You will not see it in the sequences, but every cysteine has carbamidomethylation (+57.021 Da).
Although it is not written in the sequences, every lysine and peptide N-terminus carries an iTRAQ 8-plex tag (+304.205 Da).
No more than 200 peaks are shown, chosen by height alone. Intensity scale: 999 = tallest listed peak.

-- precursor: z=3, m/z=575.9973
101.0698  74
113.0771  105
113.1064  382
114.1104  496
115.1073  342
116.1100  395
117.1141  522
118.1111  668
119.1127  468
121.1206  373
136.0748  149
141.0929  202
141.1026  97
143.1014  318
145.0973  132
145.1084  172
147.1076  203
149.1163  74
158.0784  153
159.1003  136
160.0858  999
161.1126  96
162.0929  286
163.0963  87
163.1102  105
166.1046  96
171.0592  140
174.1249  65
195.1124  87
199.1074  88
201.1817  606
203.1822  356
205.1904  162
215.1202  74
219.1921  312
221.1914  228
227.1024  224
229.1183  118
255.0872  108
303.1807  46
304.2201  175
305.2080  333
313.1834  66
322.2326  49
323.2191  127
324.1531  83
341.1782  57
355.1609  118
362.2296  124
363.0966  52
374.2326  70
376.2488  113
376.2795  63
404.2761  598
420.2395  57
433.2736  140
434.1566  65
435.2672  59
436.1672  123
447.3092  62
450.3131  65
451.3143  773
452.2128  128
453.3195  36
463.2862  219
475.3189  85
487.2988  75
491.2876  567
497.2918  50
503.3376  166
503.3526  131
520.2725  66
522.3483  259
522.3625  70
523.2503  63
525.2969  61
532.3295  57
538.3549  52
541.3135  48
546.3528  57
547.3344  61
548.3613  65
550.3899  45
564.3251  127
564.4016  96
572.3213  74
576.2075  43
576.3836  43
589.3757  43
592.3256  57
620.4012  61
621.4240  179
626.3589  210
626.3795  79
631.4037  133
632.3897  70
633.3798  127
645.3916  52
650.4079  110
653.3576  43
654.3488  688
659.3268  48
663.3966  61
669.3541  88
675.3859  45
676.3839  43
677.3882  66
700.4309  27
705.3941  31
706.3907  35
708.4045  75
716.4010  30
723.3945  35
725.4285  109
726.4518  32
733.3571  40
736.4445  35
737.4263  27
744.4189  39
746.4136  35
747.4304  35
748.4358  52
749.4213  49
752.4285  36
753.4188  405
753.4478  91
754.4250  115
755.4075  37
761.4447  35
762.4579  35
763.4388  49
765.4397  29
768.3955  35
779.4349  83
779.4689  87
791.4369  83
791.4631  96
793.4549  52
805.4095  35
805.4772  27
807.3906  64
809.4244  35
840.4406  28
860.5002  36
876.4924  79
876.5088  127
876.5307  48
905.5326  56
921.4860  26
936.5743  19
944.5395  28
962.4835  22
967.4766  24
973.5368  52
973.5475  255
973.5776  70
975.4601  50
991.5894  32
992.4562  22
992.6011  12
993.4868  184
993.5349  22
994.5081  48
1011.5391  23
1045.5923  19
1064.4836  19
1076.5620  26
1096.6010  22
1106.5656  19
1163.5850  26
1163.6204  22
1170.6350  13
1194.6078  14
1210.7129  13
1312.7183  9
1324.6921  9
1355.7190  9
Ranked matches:
- WYVPPEQAK, probability 0.99
Modifications: only the fixed ones
Matched intensity: 40%
Source protein: Arf-GAP domain and FG repeat-containing protein 1 (Agfg1, Q8K2K6)
Organism: Mus musculus
Residues the ladder does not order: P5-E6
Marked peaks:
- 101.07: immonium Q
- 113.11: tag reporter
- 114.11: tag reporter
- 115.11: tag reporter
- 116.11: tag reporter
- 117.11: tag reporter
- 118.11: tag reporter
- 119.11: tag reporter
- 121.12: tag reporter
- 136.07: immonium Y
- 305.21: cleaved tag
- 324.15: internal-PPE
- 355.16: internal-PEQ
- 451.31: y1
- 452.21: internal-PPEQ
- 463.29: a1
- 491.29: b1
- 522.35: y2
- 523.25: internal-PPEQA
- 626.36: a2
- 633.38: y3-NH3
- 650.41: y3
- 654.35: b2
- 725.43: a3
- 753.42: b3
- 754.43: b3 iso1
- 761.44: y4-H2O
- 876.51: y5
- 973.55: y6
- 1076.56: b6

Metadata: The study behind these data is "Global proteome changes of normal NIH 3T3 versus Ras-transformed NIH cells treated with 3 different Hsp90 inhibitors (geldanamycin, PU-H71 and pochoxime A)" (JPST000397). The sample under study is from Mus musculus. Digested with trypsin. MS instrument: TripleTOF 5600.